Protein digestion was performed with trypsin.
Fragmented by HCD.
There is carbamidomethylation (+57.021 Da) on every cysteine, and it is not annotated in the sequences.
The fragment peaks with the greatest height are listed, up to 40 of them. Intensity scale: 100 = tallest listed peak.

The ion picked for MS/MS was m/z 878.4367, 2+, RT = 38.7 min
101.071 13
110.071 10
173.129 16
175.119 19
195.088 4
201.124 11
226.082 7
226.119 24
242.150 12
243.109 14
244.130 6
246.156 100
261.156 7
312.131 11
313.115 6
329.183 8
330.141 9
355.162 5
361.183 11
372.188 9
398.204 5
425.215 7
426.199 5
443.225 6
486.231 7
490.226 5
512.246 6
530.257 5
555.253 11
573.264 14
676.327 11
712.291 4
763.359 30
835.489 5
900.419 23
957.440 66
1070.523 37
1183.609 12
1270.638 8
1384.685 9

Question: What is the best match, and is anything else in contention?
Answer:
* [Carbamyl]-SIQNSLLGHSSVEDAR - confident

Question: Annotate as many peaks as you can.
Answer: 246.156 is y2, 957.440 is y9, 1070.523 is y10, 763.359 is y7, 226.119 is b2-H2O, 900.419 is y8, 175.119 is y1, 173.129 is internal SL-CO, 573.264 is b5, 243.109 is internal QN, 101.071 is immonium Q, 242.150 is internal IQ, 1183.609 is y11, 312.131 is internal HSS, 555.253 is b5-H2O, 676.327 is y6, 201.124 is internal SL, 361.183 is y3, 110.071 is immonium H, 1384.685 is y13, 330.141 is internal QNS, 372.188 is b3, 1270.638 is y12, 486.231 is b4, 443.225 is internal IQNS, 244.130 is b2, 490.226 is y4, 355.162 is b3-NH3, 195.088 is internal GH

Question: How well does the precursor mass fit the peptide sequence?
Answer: The m/z should be 878.4346 in theory, so the error is +2.3 ppm.

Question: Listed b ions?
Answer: b2, b3, b4 and b5.

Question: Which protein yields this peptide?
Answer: Interferon-stimulated gene 20 kDa protein (ISG20, Q96AZ6), residues 141 to 156.

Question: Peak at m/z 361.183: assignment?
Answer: Ion: y3. m/z: 361.183. Corresponds to the last 3 residues (DAR), charge 1+.